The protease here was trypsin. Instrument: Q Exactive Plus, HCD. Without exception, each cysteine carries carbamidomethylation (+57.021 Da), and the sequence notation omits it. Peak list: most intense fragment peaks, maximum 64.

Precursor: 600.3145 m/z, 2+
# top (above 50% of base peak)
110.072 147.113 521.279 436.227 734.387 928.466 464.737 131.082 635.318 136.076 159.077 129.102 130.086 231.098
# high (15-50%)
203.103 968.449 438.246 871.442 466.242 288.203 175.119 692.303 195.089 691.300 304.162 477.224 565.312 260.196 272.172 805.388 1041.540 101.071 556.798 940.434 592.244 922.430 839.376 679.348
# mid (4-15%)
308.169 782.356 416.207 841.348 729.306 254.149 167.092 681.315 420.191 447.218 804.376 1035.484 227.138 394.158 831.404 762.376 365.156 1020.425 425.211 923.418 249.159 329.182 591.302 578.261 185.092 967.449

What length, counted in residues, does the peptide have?
11 amino acid residues.

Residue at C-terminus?
K, lysine.

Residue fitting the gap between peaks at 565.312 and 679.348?
The residue mass of asparagine (N) is 114.043, which matches the gap of 114.036.

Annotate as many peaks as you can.
147.113 -> y1 +K, 260.196 -> y2 +I, 521.279 -> y4 +CT, 635.318 -> y5 +N, 734.387 -> y6 +V, 871.442 -> y7 +H, 436.227 -> y7^2+, 928.466 -> y8 +G, 464.737 -> y8^2+, 1041.540 -> y9 +L, 556.798 -> y10^2+ +A, 159.077 -> b2 +SA, 329.182 -> b4 +LG, 466.242 -> b5 +H, 565.312 -> b6 +V, 679.348 -> b7 +N, 839.376 -> b8 +C, 420.191 -> b8^2+, 940.434 -> b9 +T, 129.102 -> y1-18, 130.086 -> y1-17, 254.149 -> b3-18, 922.430 -> b9-18, 131.082 -> a2, 438.246 -> a5, 591.302 -> prec-18^2+, 167.092 -> int. GH-28, 195.089 -> int. GH, 308.169 -> int. LGH, 110.072 -> immonium H

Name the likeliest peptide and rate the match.
1. SALGHVNCTIK, 0.99

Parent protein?
Reticulon-4 (RTN4, Q9NQC3), residues 1094 to 1104.

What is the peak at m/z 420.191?
At m/z 420.191 the ion is b8^2+, which denotes the first 8 residues (SALGHVNC), charge 2+.